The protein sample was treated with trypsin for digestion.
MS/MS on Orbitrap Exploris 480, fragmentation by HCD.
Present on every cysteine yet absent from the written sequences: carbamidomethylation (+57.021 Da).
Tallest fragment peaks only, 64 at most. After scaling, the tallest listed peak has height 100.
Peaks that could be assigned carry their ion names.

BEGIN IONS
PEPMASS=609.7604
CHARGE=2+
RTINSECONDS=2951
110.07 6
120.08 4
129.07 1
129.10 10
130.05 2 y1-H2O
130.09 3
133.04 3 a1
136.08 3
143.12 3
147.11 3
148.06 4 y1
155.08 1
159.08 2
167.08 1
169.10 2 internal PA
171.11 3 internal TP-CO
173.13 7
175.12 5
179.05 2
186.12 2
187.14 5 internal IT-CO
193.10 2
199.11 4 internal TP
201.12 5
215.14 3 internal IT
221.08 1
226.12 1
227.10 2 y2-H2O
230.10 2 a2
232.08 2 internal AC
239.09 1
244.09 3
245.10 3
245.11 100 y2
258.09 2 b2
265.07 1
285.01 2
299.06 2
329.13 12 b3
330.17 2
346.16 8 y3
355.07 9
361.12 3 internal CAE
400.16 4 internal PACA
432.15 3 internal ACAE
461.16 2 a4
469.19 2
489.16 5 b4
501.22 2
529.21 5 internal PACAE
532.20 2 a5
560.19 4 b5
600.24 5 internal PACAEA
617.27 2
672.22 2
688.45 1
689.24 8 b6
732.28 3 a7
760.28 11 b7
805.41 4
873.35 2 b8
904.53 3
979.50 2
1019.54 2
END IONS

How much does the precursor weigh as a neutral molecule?
Mass (neutral) 1217.506 Da, computed as (m/z − 1.00728) × 2.

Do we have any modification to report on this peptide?
No, none.

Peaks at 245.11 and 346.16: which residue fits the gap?
Measured gap 101.05 versus residue mass 101.05: a match to threonine (T).

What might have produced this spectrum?
CPACAEAITPE (0.99)

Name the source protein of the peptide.
Retinal-specific phospholipid-transporting ATPase ABCA4 (ABCA4, F1MWM0), residues 1188 to 1198.

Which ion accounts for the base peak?
m/z 245.11 corresponds to y2, i.e. the last 2 residues (PE), charge 1+.

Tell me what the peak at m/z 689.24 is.
You are looking at b6 at m/z 689.24, which corresponds to the first 6 residues (CPACAE), charge 1+.

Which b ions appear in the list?
b2, b3, b4, b5, b6, b7 and b8.